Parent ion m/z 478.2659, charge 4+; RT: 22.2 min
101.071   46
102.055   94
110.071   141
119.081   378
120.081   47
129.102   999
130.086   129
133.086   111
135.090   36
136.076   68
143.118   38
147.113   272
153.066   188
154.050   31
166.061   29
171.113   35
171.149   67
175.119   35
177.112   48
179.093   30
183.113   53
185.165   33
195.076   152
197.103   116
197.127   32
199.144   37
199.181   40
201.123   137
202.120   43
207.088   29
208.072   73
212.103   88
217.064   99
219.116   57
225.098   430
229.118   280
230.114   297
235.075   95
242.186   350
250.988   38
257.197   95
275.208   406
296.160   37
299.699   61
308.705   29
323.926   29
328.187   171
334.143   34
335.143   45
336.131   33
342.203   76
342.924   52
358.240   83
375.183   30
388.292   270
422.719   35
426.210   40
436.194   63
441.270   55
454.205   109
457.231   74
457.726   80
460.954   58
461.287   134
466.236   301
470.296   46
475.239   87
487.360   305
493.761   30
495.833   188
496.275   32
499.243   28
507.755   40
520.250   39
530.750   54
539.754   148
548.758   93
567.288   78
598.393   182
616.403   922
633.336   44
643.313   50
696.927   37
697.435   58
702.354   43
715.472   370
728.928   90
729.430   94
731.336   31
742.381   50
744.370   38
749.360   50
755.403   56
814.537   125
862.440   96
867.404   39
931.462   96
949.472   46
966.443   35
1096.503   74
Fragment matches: {"147.113": "y1 +K", "275.208": "y2 +K", "388.292": "y3 +L", "487.360": "y4 +V", "616.403": "y5 +E", "308.705": "y5²⁺", "715.472": "y6 +V", "358.240": "y6²⁺", "814.537": "y7 +V", "728.928": "y13²⁺", "230.114": "b2 +TQ", "454.205": "b4 +SH", "749.360": "b7 +PPT", "375.183": "b7²⁺", "862.440": "b8 +L", "949.472": "b9 +S", "475.239": "b9²⁺", "1096.503": "b10 +M[Oxidation]", "548.758": "b10²⁺", "129.102": "y1-H2O", "130.086": "y1-NH3", "257.197": "y2-H2O", "598.393": "y5-H2O", "299.699": "y5-H2O²⁺", "696.927": "y13-CH4SO²⁺", "212.103": "b2-H2O", "436.194": "b4-H2O", "422.719": "b8-H2O²⁺", "931.462": "b9-H2O", "466.236": "b9-H2O²⁺", "539.754": "b10-H2O²⁺", "202.120": "a2", "426.210": "a4", "171.149": "int. VV-CO", "183.113": "int. LS-H2O", "197.103": "int. SH-CO", "199.144": "int. VV", "201.123": "int. LS", "207.088": "int. SH-H2O", "217.064": "int. SM[Oxidation]-H2O", "225.098": "int. SH", "229.118": "int. VE", "235.075": "int. SM[Oxidation]", "242.186": "int. LK", "296.160": "int. PPT", "328.187": "int. VVE", "334.143": "int. SM[Oxidation]V", "342.203": "int. EVL", "441.270": "int. VEVL", "470.296": "int. EVLK", "496.275": "int. PPTLS", "643.313": "int. PPTLSM[Oxidation]", "101.071": "Imm-Q", "102.055": "Imm-E", "110.071": "Imm-H", "697.435": "y13-CH4SO²⁺ M+1", "729.430": "y13²⁺ M+1"}
Ranking:
1. TQSHPPTLSM[Oxidation]VVEVLKK (confidence 0.99)
Monoisotopic mass: 1909.0343 Da
Precursor mass error: +0.1 ppm
Backbone bonds with an ion: 12 of 16
Neutral mass: 1909.034 Da

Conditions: The sample was sourced from Xenopus laevis. The proteins were cleaved with trypsin. The data come from Orbitrap Fusion Lumos.